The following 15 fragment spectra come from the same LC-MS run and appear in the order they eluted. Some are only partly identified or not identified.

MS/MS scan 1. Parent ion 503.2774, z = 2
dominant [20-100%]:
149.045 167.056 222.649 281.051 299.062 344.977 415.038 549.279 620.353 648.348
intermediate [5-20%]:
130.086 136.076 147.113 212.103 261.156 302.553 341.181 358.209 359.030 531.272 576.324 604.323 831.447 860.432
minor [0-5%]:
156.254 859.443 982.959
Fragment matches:
| m/z | ion |
|---|---|
| 147.113 | y1 +K |
| 261.156 | y2 +N |
| 358.209 | y3 +P |
| 549.279 | b5 |
| 648.348 | b6 +V |
| 859.443 | b8 +PN |
| 130.086 | y1-NH3 |
| 341.181 | y3-NH3 |
| 531.272 | b5-H2O |
| 620.353 | a6 |
| 831.447 | a8 |
| 136.076 | imm Y |
Candidates, best first: {"RYAGTVPNK": "strong, 90%"}
Mass error: -0.1 ppm
Backbone bonds with an ion: 4 of 8
Stretches of unproven order: R1-T5

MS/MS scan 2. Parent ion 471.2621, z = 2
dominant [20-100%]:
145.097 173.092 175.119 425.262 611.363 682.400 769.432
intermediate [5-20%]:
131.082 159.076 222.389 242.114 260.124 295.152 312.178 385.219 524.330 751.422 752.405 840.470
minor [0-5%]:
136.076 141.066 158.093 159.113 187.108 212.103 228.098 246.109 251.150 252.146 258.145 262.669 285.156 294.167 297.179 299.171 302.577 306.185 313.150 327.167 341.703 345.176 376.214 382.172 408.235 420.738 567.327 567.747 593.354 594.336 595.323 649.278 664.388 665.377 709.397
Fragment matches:
| m/z | ion |
|---|---|
| 175.119 | y1 +R |
| 682.400 | y5 |
| 341.703 | y5 2+ |
| 769.432 | y6 +S |
| 385.219 | y6 2+ |
| 840.470 | y7 +A |
| 420.738 | y7 2+ |
| 173.092 | b2 +TA |
| 260.124 | b3 +S |
| 158.093 | y1-NH3 |
| 664.388 | y5-H2O |
| 665.377 | y5-NH3 |
| 751.422 | y6-H2O |
| 752.405 | y6-NH3 |
| 376.214 | y6-H2O 2+ |
| 242.114 | b3-H2O |
| 145.097 | a2 |
| 131.082 | AS-CO internal |
| 141.066 | AS-H2O internal |
| 159.076 | AS internal |
| 251.150 | HL internal |
Candidates, best first: {"TASEHLKR": "weak, 60%"}

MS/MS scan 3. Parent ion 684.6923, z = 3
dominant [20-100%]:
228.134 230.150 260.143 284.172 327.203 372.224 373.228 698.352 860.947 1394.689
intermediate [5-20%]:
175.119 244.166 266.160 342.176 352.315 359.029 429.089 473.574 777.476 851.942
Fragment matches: -
Candidates, best first: no reliable match

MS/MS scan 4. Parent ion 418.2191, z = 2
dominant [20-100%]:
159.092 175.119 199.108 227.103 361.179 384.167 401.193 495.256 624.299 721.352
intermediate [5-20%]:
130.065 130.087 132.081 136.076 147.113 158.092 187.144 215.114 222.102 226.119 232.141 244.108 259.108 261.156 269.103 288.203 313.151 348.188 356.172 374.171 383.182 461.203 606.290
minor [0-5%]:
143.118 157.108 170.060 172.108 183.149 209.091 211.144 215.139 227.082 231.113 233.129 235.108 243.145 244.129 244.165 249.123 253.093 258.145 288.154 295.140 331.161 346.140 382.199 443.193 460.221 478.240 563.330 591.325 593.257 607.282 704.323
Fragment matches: -
Candidates, best first: no reliable match

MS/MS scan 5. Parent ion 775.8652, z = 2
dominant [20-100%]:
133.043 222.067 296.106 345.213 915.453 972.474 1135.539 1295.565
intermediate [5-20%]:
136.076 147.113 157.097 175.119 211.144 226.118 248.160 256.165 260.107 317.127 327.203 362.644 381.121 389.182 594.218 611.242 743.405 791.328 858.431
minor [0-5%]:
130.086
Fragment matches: -
Candidates, best first: no peptide assigned

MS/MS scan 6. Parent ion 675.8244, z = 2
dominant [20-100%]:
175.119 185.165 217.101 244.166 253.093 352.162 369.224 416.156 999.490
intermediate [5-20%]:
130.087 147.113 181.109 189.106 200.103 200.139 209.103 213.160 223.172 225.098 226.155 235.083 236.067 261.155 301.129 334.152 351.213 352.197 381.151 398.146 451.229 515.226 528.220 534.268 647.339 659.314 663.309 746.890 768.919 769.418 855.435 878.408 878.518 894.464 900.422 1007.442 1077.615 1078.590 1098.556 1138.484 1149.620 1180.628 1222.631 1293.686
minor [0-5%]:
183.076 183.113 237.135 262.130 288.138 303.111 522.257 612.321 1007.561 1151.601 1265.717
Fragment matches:
| m/z | ion |
|---|---|
| 147.113 | y1 +K |
| 261.155 | y2 +N |
| 534.268 | y4 +SW |
| 663.309 | y5 +E |
| 878.408 | y7 +TN |
| 1007.442 | y8 +E |
| 1138.484 | y9 +M |
| 213.160 | b2 +VI |
| 130.087 | y1-NH3 |
| 185.165 | a2 |
Candidates, best first: {"VIMETNESWNK": "strong, 90%"}
Mass error: +4.2 ppm
Backbone bonds with an ion: 7 of 10
Stretches of unproven order: V1-I2, T5-N6, S8-W9

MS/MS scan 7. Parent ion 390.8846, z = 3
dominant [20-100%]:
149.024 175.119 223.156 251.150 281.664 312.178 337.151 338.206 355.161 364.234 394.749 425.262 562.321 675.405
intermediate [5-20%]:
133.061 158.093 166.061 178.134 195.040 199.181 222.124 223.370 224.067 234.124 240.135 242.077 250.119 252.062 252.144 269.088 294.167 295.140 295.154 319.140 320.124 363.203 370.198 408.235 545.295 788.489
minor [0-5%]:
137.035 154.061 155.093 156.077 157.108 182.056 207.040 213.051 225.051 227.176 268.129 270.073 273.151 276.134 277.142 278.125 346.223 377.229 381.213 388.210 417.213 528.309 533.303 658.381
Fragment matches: -
Candidates, best first: no confident match

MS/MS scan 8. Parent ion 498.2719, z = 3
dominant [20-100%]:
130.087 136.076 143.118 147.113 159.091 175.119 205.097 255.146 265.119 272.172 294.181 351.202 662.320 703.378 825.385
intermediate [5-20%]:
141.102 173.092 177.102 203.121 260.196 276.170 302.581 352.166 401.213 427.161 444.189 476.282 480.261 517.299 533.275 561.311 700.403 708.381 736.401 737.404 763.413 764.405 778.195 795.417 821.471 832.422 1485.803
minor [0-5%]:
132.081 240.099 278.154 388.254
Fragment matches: -
Candidates, best first: no confident match

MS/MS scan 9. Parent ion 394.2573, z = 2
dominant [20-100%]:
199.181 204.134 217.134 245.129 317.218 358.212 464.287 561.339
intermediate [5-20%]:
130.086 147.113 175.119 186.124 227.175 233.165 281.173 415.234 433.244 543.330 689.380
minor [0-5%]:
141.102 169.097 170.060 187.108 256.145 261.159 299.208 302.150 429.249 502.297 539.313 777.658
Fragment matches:
| m/z | ion |
|---|---|
| 147.113 | y1 +K |
| 204.134 | y2 +G |
| 317.218 | y3 +L |
| 464.287 | y4 +F |
| 561.339 | y5 +P |
| 281.173 | y5 2+ |
| 227.175 | b2 +II |
| 130.086 | y1-NH3 |
| 186.124 | y2-H2O |
| 187.108 | y2-NH3 |
| 299.208 | y3-H2O |
| 199.181 | a2 |
| 217.134 | PF-CO internal |
| 233.165 | FL-CO internal |
| 245.129 | PF internal |
| 261.159 | FL internal |
| 358.212 | IPF internal |
| 415.234 | PFLG internal |
Candidates, best first: {"IIPFLGK": "strong, 90%"}
Mass error: -0.4 ppm
Backbone bonds with an ion: 5 of 6
Stretches of unproven order: none

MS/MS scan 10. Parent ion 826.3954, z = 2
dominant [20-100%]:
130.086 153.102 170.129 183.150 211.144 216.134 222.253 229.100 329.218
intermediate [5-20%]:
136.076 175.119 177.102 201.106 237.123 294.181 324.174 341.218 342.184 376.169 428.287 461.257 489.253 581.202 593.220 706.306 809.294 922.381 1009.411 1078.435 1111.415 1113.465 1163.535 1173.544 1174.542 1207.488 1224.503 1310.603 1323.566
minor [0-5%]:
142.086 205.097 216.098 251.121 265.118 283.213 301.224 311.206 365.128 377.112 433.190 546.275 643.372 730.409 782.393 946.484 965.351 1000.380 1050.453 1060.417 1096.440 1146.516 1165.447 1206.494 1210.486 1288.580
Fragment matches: -
Candidates, best first: no confident match

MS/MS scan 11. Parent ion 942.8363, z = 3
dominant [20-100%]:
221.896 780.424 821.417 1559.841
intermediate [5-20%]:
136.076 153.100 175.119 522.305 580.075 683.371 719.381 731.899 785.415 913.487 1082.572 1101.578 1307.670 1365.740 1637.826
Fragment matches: -
Candidates, best first: no confident match

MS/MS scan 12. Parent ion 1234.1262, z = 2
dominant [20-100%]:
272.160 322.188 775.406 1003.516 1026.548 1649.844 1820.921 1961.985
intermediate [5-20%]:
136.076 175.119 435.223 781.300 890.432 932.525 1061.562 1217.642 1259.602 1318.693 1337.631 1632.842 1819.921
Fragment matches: -
Candidates, best first: no confident match

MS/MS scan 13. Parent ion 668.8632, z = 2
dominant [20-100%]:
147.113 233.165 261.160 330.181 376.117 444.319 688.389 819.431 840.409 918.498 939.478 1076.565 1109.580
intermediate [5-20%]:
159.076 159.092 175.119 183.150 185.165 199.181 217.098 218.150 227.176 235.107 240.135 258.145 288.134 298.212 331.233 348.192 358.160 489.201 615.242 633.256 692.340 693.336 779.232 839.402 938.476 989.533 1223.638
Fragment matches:
| m/z | ion |
|---|---|
| 147.113 | y1 +K |
| 218.150 | y2 +A |
| 331.233 | y3 +L |
| 444.319 | y4 +L |
| 688.389 | y6 +ED |
| 1076.565 | y10 |
| 1223.638 | y11 +F |
| 261.160 | b2 +IF |
| 233.165 | a2 |
| 199.181 | LL-CO internal |
| 227.176 | LL internal |
| 298.212 | LLA internal |
| 358.160 | EDL internal |
Candidates, best first: {"IFAAVM[Oxidation]EDLLAK": "strong, 95%"}
Mass error: +0.8 ppm
Backbone bonds with an ion: 7 of 11
Stretches of unproven order: A3-M6, E7-D8

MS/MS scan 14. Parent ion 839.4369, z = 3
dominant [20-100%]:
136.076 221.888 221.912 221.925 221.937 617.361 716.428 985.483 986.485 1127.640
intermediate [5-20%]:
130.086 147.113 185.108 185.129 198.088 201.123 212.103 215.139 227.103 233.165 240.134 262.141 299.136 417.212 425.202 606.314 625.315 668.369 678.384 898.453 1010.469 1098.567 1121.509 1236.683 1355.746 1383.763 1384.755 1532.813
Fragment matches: -
Candidates, best first: unidentified

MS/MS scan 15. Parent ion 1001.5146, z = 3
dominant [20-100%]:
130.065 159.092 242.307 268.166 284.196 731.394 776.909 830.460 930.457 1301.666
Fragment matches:
| m/z | ion |
|---|---|
| 731.394 | y6 |
| 830.460 | y7 +V |
| 1301.666 | y12 |
| 930.457 | y17 2+ |
| 284.196 | b3 +GII |
| 268.166 | PLG internal |
| 159.092 | imm W |
Candidates, best first: {"GIIVTAYSPLGAPGSMWGSNNVVDNELLK": "weak, 60%"}

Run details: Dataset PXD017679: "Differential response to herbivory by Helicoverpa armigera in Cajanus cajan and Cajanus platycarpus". Species sampled: Cajanus cajan. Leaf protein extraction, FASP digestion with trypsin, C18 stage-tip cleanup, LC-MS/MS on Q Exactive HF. Conditions of this sample: material: leaf. Digestion was done with trypsin. The instrument in this experiment was Q Exactive HF.